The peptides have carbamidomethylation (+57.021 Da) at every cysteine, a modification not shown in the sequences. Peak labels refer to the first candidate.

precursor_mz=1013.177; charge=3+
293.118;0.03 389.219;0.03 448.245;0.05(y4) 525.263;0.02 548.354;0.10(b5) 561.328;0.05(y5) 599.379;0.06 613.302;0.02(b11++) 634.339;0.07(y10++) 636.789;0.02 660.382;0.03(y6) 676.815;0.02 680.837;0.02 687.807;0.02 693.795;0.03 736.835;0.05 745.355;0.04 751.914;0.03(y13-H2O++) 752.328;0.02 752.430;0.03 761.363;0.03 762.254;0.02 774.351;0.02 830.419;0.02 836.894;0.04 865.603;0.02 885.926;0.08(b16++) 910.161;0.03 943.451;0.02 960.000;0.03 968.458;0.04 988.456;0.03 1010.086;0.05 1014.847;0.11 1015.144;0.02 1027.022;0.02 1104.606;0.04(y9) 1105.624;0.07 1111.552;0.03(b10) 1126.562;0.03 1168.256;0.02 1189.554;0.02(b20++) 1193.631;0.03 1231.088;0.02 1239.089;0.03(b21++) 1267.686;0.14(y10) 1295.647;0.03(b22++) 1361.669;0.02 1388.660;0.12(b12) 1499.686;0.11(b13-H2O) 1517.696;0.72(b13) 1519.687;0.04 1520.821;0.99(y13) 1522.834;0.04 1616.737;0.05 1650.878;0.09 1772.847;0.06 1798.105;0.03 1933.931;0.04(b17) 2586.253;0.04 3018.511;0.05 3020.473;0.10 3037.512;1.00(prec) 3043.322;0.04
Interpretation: VIHVVTSEMDNYEPGVYTEK(hib)VLEATK
Estimated confidence: 40%
Alternative assignments: none found

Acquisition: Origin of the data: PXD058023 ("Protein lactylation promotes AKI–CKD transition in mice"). Derived from Mus musculus. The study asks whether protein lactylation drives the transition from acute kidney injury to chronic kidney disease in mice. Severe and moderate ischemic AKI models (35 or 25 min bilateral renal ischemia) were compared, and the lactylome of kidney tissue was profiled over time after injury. Sample conditions: material: kidney. Protein cleavage by trypsin. Recorded on timsTOF Pro. Peaks come from MaxQuant's processed lists, in which most multiply charged fragments are given as 1+.